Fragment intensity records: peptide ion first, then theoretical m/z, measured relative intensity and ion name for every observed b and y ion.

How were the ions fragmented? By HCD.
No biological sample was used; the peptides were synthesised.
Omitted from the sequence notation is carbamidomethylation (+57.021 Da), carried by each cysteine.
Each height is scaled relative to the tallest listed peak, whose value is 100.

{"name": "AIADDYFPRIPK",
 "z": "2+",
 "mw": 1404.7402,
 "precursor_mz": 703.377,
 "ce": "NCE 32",
 "m_z": [147.113,185.128,244.166,256.166,357.250,371.193,379.240,460.771,486.219,513.351,518.285,575.798,610.404,611.317,649.283,667.859,757.472,920.535,1035.562,1049.505,1150.589,1162.589,1221.626],
 "rel_int": [7,75,38,13,3,6,1,5,7,9,10,8,100,30,3,7,50,61,41,12,44,10,94],
 "annotation": ["y1","b2","y2","b3","y3","b4","y6++","y7++","b5","y4","y8++","y9++","y5","y10++","b6","y11++","y6","y7","y8","b9","y9","b10","y10"]}

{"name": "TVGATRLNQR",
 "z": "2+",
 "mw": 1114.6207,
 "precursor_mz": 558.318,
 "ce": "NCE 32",
 "m_z": [175.119,303.178,417.220,471.262,530.305,586.331,699.415,813.458,858.490,915.512,941.516],
 "rel_int": [100,12,12,10,17,62,64,55,67,10,64],
 "annotation": ["y1","y2","y3","b9++","y4","b6","b7","b8","y7","y8","b9"]}

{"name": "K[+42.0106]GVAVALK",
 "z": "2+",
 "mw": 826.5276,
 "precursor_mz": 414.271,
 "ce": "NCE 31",
 "m_z": [147.113,228.134,260.197,327.203,331.234,341.218,398.240,430.302,497.308,501.340,568.345,600.408,657.429],
 "rel_int": [57,61,33,60,47,16,45,19,13,44,15,33,100],
 "annotation": ["y1","b2","y2","b3","y3","b7++","b4","y4","b5","y5","b6","y6","y7"]}

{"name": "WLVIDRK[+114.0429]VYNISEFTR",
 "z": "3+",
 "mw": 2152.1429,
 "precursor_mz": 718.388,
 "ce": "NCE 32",
 "m_z": [175.119,300.171,399.239,423.235,552.278,639.310,701.385,752.394,763.907,821.421,866.437,877.963,927.497,984.039,990.023,1029.500],
 "rel_int": [7,21,4,4,3,22,3,13,9,12,15,42,100,26,6,13],
 "annotation": ["y1","b2","b3","y3","y4","y5","b10++","y6","y11++","y12++","y7","y13++","y14++","y15++","b15++","y8"]}